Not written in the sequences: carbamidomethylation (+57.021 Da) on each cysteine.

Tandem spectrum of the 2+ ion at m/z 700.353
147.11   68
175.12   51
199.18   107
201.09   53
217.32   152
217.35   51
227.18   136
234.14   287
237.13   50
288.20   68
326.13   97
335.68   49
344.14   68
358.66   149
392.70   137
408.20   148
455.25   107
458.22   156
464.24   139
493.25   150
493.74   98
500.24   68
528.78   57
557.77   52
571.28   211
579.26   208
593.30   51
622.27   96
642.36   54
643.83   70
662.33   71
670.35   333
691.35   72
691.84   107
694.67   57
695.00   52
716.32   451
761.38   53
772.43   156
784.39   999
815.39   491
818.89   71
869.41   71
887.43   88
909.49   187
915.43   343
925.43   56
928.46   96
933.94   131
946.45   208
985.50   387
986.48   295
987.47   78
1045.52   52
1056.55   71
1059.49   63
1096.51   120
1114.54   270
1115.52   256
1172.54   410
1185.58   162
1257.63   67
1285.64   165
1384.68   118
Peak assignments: 175.12 = y1; 288.20 = y2; 772.43 = y6; 909.49 = y7; 455.25 = y7(2+); 1056.55 = y8; 528.78 = y8(2+); 593.30 = y9(2+); 643.83 = y10(2+); 344.14 = b3; 326.13 = b3-18; 691.35 = parent-18(2+); 691.84 = parent-17(2+)
First choice: [+42.0106]-ATEFHNLQELR, fairly confident
Modifications: acetylation on the N-terminus
Monoisotopic mass: 1398.6892 Da
Explained intensity: 12%
Bond coverage: 7 of 10
Taxon: Danio rerio
Precursor neutral mass: 1398.691 Da
Residues the ladder does not order: N6-E9

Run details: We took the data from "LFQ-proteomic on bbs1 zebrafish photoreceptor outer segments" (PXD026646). The analysed material came from Danio rerio. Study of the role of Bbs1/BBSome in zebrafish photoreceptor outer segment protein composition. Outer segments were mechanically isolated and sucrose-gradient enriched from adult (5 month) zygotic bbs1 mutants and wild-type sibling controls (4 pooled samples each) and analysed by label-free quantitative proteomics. Experimental condition: material: photoreceptor outer segments (retina); genotype: bbs1 knockout; time: adult, 5 months; extract: sucrose gradient enriched outer segments. Proteins were proteolysed with trypsin. Peptides were fragmented with HCD and the spectra were recorded on Q Exactive HF.